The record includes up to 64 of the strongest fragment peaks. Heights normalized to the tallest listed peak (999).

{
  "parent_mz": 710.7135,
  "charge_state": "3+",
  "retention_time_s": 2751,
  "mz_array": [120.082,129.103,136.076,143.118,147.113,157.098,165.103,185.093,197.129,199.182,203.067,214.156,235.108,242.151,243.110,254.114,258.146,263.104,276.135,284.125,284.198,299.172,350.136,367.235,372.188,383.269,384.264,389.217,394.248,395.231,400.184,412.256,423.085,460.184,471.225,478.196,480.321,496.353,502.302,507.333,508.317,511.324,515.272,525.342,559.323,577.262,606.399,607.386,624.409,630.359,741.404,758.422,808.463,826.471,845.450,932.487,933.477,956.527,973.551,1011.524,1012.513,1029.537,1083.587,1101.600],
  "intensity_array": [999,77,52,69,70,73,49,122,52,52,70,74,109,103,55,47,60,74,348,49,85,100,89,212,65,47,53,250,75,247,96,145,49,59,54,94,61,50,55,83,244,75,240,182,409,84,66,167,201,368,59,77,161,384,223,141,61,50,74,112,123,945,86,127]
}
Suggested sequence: QLGIIVSDFQPSSQAGLNQK (0.99)
Formula: C93H152N26O31 | Mass error: +3.3 ppm | Cleavages seen: 15 of 19 | Taxon: Homo sapiens | Measured neutral mass: 2129.119 Da | Stretches of unproven order: Q1-L2, S7-D8, F9-Q10, N18-Q19
Marked peaks:
* 120.082 = F immonium
* 129.103 = y1-H2O
* 147.113 = y1
* 157.098 = int(PS-CO)
* 185.093 = int(PS)
* 203.067 = int(SD)
* 214.156 = a2
* 235.108 = int(DF-CO)
* 242.151 = b2
* 243.110 = int(NQ)
* 258.146 = y2-NH3
* 263.104 = int(DF)
* 276.135 = int(FQ)
* 284.198 = int(LGI)
* 299.172 = b3
* 350.136 = int(SDF)
* 372.188 = y3-NH3
* 383.269 = int(GIIV)
* 384.264 = a4
* 389.217 = y3
* 394.248 = b4-H2O
* 395.231 = b4-NH3
* 400.184 = int(QPSS)
* 412.256 = b4
* 471.225 = int(PSSQA)
* 478.196 = int(SDFQ)
* 502.302 = y4
* 507.333 = b5-H2O
* 508.317 = b5-NH3
* 515.272 = y10++
* 525.342 = b5
* 559.323 = y5
* 606.399 = b6-H2O
* 607.386 = b6-NH3
* 624.409 = b6
* 630.359 = y6
* 758.422 = y7
* 808.463 = b8-H2O
* 826.471 = b8
* 845.450 = y8
* 932.487 = y9
* 1011.524 = y10-H2O
* 1012.513 = y10-NH3
* 1029.537 = y10
* 1083.587 = b10-H2O
* 1101.600 = b10

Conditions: The sample was prepared from Homo sapiens. Proteins were proteolysed with trypsin. How were the ions fragmented? By HCD.